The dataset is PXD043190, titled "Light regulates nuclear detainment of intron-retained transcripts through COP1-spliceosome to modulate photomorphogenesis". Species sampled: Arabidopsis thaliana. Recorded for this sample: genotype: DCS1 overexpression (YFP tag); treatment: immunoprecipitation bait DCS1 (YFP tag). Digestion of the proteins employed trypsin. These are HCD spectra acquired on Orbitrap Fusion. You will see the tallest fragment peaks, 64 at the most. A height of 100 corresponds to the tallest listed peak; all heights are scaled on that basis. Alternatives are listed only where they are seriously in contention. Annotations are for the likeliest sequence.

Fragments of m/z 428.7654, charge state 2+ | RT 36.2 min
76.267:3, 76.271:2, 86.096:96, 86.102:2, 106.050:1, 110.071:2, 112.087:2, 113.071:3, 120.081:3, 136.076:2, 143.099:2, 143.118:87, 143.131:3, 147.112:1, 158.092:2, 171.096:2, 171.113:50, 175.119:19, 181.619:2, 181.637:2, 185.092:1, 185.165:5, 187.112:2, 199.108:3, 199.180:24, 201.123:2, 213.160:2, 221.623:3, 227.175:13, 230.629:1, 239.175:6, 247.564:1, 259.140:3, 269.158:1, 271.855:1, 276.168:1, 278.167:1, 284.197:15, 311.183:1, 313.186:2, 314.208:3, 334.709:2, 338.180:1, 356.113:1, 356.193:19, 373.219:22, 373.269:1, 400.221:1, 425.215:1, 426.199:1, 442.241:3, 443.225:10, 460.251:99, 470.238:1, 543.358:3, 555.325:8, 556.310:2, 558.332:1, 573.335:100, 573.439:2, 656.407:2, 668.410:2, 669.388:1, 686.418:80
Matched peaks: 175.119 [y1 +R]; 276.168 [y2 +T]; 373.219 [y3 +P]; 460.251 [y4 +S]; 230.629 [y4 2+]; 573.335 [y5 +L]; 686.418 [y6 +I]; 171.113 [b2 +AV]; 284.197 [b3 +I]; 158.092 [y1-NH3]; 259.140 [y2-NH3]; 356.193 [y3-NH3]; 442.241 [y4-H2O]; 443.225 [y4-NH3]; 221.623 [y4-H2O 2+]; 555.325 [y5-H2O]; 556.310 [y5-NH3]; 278.167 [y5-H2O 2+]; 668.410 [y6-H2O]; 669.388 [y6-NH3]; 334.709 [y6-H2O 2+]; 143.118 [a2]; 185.092 [int(SP)]; 185.165 [int(VI-CO)]; 199.108 [int(PT)]; 199.180 [int(IL-CO)]; 201.123 [int(LS)]; 213.160 [int(VI)]; 227.175 [int(IL)]; 314.208 [int(ILS)]; 86.096 [imm(L/I)]; 112.087 [imm(R-NH3)]
ID: AVILSPTR
Estimated confidence: confident
Next best: -
Precursor mass error: -1.8 ppm
Intensity explained: 92%
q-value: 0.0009
Neutral mass: 855.516 Da
Residues whose order the peaks leave open: A1-V2